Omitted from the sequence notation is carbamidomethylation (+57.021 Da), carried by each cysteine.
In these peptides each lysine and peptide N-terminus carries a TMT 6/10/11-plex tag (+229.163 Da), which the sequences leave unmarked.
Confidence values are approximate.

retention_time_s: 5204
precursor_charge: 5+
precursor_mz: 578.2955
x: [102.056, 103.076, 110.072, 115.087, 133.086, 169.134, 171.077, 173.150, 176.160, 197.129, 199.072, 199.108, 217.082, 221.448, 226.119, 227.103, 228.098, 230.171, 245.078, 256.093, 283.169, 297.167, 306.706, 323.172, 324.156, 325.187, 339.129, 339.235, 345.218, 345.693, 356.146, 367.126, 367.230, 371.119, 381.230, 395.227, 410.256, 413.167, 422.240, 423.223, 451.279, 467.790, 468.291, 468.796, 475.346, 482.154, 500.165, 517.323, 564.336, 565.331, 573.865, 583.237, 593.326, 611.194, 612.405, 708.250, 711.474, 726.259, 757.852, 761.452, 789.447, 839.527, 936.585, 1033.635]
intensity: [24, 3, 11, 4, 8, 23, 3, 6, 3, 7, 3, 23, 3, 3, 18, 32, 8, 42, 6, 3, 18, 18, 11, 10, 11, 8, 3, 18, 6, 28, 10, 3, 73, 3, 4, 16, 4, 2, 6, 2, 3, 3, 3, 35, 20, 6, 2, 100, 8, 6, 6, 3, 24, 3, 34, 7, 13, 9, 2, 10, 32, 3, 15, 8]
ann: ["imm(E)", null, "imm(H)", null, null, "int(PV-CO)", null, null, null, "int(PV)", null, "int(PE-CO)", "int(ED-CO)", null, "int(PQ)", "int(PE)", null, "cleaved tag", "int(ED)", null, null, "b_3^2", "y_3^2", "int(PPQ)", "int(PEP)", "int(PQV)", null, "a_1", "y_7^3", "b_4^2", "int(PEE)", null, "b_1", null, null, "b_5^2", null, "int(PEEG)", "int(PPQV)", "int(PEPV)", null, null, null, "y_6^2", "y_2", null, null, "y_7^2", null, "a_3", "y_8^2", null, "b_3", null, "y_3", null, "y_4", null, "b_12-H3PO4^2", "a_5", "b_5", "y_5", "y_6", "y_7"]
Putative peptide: HPEPVPEEGS[+79.9663]EDELPPQVHKV, 99%
Mass error: +7.1 ppm; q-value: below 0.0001; Protein: Autophagy-related protein 9A (Atg9a, Q68FE2); Protein's organism: Mus musculus; Measured neutral mass: 2886.441 Da; Order not shown by the fragments: P2-E3, P6-E13, K20-V21

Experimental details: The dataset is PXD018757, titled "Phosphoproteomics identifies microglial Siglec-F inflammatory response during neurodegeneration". Derived from Mus musculus. The sample: method: TMT labelled, phosphopeptide enrichment, LC-MS/MS. The proteins underwent trypsin digestion. Fragmentation mode: HCD.